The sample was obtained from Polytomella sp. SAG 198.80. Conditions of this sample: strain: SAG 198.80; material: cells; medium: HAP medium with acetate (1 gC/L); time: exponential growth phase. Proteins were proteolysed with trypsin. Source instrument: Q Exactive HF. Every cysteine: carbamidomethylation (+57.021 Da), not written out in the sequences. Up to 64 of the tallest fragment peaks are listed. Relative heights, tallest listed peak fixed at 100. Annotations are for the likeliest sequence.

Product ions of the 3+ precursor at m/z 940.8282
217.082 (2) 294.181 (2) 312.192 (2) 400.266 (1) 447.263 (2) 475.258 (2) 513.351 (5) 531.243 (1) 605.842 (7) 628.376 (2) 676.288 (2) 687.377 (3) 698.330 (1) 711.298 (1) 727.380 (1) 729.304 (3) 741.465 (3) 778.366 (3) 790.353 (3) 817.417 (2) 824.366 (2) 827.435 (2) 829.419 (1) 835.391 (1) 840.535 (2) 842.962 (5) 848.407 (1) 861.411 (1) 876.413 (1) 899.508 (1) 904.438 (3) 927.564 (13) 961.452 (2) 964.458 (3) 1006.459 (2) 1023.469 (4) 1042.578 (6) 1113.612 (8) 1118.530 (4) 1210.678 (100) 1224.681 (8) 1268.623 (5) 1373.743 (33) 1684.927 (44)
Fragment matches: {"y3 +KPR": 400.266, "y4 +I": 513.351, "y5 +D": 628.376, "y6 +L": 741.465, "y7 +V": 840.535, "y8 +S": 927.564, "y9 +D": 1042.578, "y10 +A": 1113.612, "y11 +P": 1210.678, "y11(2+)": 605.842, "y12 +Y": 1373.743, "y12(2+)": 687.377, "y15 +PTL": 1684.927, "y15(2+)": 842.962, "y16(2+) +L": 899.508, "b2 +SE": 217.082, "b9": 1023.469, "b7-H2O": 729.304, "b10-H2O": 1118.530, "int LPT-H2O": 294.181, "int LPT": 312.192, "int YLPT": 475.258}
Putative peptide: SEISDNTIYLPTLYPADSVLDIKPR
ID confidence: 99%
Not ruled out: none in contention
Chemical formula: C127H202N30O42 | Precursor error: +1.2 ppm | Intensity explained: 84% | Cleavages seen: 13 of 24 | Neutral mass: 2819.463 Da | Residues the ladder does not order: S1-E2, I3-Y9, P11-L13, K23-R25